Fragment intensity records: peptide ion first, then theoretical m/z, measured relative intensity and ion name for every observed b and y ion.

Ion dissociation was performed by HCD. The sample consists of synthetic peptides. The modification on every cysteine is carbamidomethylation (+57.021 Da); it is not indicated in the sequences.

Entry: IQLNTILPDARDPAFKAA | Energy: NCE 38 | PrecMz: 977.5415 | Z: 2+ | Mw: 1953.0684
Peak m/z,I,label
242.150,1.00,b2
289.187,0.18,y3
355.234,0.24,b3
436.255,0.06,y4
469.277,0.04,b4
507.293,0.06,y5
570.325,0.09,b5
604.345,0.13,y6
683.409,0.02,b6
719.372,0.01,y7
875.473,0.06,y8
946.510,0.84,y9
1061.537,0.04,y10
1158.590,0.47,y11
1271.674,0.28,y12
1350.738,0.09,b12
1384.758,0.11,y13
1485.806,0.06,y14
1599.849,0.07,y15
1712.933,0.05,y16
END

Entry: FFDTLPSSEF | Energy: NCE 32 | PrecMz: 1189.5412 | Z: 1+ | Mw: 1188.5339
Peak m/z,I,label
166.086,0.09,y1
295.144,0.34,b2
382.161,0.11,y3
410.171,0.28,b3
469.193,0.07,y4
511.219,0.23,b4
566.246,1.00,y5
679.330,0.08,y6
END

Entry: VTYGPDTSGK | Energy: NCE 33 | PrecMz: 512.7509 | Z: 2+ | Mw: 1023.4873
Peak m/z,I,label
147.113,0.52,y1
201.123,0.59,b2
204.134,0.16,y2
291.166,0.16,y3
302.650,0.15,y6^2
392.214,0.15,y4
412.693,0.14,y8^2
604.294,0.53,y6
661.315,1.00,y7
824.378,1.00,y8
925.426,0.29,y9
END

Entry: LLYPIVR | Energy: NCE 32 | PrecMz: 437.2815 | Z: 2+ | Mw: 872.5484
Peak m/z,I,label
175.119,0.13,y1
227.175,0.35,b2
242.666,0.27,y4^2
274.187,0.05,y2
324.197,0.06,y5^2
387.271,0.09,y3
390.239,0.01,b3
484.324,1.00,y4
647.388,0.93,y5
760.472,0.18,y6
END

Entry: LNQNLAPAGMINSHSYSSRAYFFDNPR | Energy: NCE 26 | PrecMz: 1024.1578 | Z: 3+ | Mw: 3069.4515
Peak m/z,I,label
175.119,0.04,y1
228.134,0.04,b2
356.193,0.07,b3
386.215,0.10,y3
470.236,0.10,b4
583.320,0.08,b5
654.357,0.10,b6
943.447,0.05,b18^2
974.440,0.04,y16^2
1125.013,0.07,y19^2
1160.532,0.05,y20^2
1209.058,1.00,y21^2
1244.577,0.37,y22^2
1301.119,0.10,y23^2
1358.140,0.05,y24^2
1359.644,0.17,y11
END

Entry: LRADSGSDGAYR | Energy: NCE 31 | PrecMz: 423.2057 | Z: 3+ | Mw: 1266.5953
Peak m/z,I,label
175.119,0.20,y1
205.113,0.04,y3^2
228.632,0.01,b4^2
233.624,0.03,y4^2
270.192,0.06,b2
272.148,0.01,b5^2
291.138,0.02,y5^2
300.659,0.03,b6^2
338.182,0.61,y2
341.230,0.02,b3
344.175,0.03,b7^2
409.219,0.25,y3
430.199,0.01,b9^2
456.257,0.32,b4
466.241,1.00,y4
543.289,0.20,b5
577.763,0.01,y11^2
581.268,0.45,y5
600.310,0.56,b6
668.300,0.09,y6
687.342,0.15,b7
802.369,0.05,b8
859.390,0.05,b9
END

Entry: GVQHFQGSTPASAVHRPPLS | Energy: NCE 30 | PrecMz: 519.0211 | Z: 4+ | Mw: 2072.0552
Peak m/z,I,label
106.050,0.01,y1
110.071,0.18,imm. H
157.097,0.15,b2
219.134,0.02,y2
316.187,0.02,y3
349.174,0.01,b6^2
353.703,0.13,y6^2
377.685,0.01,b7^2
377.880,0.23,y11^3
403.238,0.06,y7^2
411.563,0.01,y12^3
413.239,0.25,y4
421.201,0.02,b8^2
422.215,0.05,b4
438.756,0.03,y8^2
482.272,0.21,y9^2
517.791,0.15,y10^2
551.290,0.02,y16^3
566.317,1.00,y11^2
569.341,0.19,y5
596.976,0.03,y17^3
599.286,0.02,b12^2
616.841,0.10,y12^2
639.662,0.03,y18^3
660.357,0.04,y13^2
688.868,0.17,y14^2
697.342,0.08,b6
706.399,0.49,y6
752.897,0.03,y15^2
754.363,0.07,b7
805.468,0.17,y7
826.431,0.07,y16^2
841.395,0.05,b8
876.505,0.10,y8
942.443,0.01,b9
963.537,0.14,y9
1034.574,0.06,y10
1131.627,0.05,y11
END

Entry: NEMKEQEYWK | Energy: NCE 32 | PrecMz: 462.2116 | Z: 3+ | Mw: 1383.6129
Peak m/z,I,label
147.113,0.81,y1
244.093,0.19,b2
248.631,0.10,y3^2
333.192,1.00,y2
375.133,0.02,b3
445.190,0.11,b7^2
496.255,0.87,y3
503.228,0.02,b4
505.751,0.92,y7^2
571.271,0.45,y8^2
625.298,0.40,y4
632.271,0.04,b5
635.792,0.01,y9^2
753.357,0.18,y5
882.399,0.50,y6
889.372,0.02,b7
1010.494,0.13,y7
END

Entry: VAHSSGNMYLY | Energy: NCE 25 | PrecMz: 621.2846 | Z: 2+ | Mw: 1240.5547
Peak m/z,I,label
171.113,0.10,b2
182.081,0.51,y1
295.165,0.31,y2
392.674,0.10,b8^2
474.206,0.16,b9^2
530.748,0.07,b10^2
653.300,0.10,b7
784.341,0.67,b8
947.404,1.00,b9
1060.488,0.32,b10
END